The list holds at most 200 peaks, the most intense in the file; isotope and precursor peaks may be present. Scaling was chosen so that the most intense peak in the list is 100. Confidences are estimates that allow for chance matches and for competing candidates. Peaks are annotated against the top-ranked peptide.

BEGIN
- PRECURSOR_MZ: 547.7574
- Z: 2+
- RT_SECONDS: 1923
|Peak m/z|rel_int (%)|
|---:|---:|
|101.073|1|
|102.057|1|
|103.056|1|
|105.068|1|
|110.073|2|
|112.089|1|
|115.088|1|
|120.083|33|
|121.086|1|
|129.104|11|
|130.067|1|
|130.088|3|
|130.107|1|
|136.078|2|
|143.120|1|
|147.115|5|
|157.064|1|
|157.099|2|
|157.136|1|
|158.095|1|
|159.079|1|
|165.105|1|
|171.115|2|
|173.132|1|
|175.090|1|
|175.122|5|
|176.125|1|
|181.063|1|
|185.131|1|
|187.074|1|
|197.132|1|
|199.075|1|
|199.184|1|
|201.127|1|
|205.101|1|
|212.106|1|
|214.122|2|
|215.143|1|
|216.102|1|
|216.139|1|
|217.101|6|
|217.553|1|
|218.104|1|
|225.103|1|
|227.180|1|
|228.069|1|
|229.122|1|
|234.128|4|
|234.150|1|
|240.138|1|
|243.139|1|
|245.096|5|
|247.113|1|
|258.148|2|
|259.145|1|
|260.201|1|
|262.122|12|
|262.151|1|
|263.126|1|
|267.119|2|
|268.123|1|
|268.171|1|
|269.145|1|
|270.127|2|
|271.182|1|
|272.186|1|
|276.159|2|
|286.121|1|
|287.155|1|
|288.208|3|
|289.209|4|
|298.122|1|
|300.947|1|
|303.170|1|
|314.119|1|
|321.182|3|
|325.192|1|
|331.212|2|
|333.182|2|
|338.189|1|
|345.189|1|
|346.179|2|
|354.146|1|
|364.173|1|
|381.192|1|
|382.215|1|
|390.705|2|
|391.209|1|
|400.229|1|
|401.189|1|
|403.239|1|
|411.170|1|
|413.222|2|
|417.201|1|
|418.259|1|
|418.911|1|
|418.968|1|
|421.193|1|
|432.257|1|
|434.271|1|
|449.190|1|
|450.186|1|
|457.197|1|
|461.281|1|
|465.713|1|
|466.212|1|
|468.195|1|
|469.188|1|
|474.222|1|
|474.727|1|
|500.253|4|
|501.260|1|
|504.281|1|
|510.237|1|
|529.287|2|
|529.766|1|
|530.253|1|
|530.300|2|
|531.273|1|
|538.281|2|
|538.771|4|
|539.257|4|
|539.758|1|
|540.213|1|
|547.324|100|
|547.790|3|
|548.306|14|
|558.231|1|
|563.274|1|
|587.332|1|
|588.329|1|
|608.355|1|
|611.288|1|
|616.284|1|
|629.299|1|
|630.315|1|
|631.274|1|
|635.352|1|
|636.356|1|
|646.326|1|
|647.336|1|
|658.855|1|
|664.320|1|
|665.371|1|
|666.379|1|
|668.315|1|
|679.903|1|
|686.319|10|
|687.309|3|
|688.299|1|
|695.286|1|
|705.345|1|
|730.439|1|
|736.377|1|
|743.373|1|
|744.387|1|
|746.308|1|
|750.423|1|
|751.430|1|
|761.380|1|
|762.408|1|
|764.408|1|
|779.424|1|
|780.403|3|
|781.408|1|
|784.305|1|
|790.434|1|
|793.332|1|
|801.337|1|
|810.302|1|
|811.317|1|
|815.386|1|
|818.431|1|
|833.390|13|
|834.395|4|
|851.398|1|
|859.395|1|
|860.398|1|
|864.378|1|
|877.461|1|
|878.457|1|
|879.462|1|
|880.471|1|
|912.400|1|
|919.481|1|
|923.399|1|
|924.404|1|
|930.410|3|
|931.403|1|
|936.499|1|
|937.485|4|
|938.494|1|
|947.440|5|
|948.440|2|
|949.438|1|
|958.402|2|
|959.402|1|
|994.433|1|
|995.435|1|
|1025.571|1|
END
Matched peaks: 147.12 -> y1, 276.16 -> y2, 413.22 -> y3, 500.25 -> y4, 629.30 -> y5, 686.32 -> y6, 833.39 -> y7, 417.20 -> y7++, 947.44 -> y8, 474.22 -> y8++, 262.12 -> b2, 129.10 -> y1-H2O, 130.09 -> y1-NH3, 258.15 -> y2-H2O, 611.29 -> y5-H2O, 668.32 -> y6-H2O, 815.39 -> y7-H2O, 930.41 -> y8-NH3, 465.71 -> y8-NH3++, 245.10 -> b2-NH3, 449.19 -> b4-NH3, 801.34 -> b7-H2O, 234.13 -> a2, 159.08 -> internal GE-CO, 187.07 -> internal GE, 205.10 -> internal FG, 225.10 -> internal SH, 354.15 -> internal ESH, 411.17 -> internal GESH, 102.06 -> Imm-E, 110.07 -> Imm-H, 120.08 -> Imm-F, 121.09 -> Imm-F M+1, 130.11 -> y1-H2O M+1, 263.13 -> b2 M+1, 466.21 -> y8-NH3++ M+1, 474.73 -> y8++ M+1, 501.26 -> y4 M+1, 834.40 -> y7 M+1, 948.44 -> y8 M+1, 949.44 -> y8 M+2
First choice: FNFGESHEK
Match probability: 99%
PTMs: none
Monoisotopic mass: 1093.4829 Da
Error: +15.9 ppm
Matched intensity: 34%
Protein: UPF0297 protein RAK27_16530 (RAK27_16530, A0AAW9K6B0)
Location: 10-18
Residues whose order the peaks leave open: none

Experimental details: Conditions of this sample: material: bacterial cells; medium: meat simulation medium; time: exponential growth phase. Proteins were digested with trypsin. Spectra were acquired by HCD fragmentation; the instrument was Q Exactive HF-X.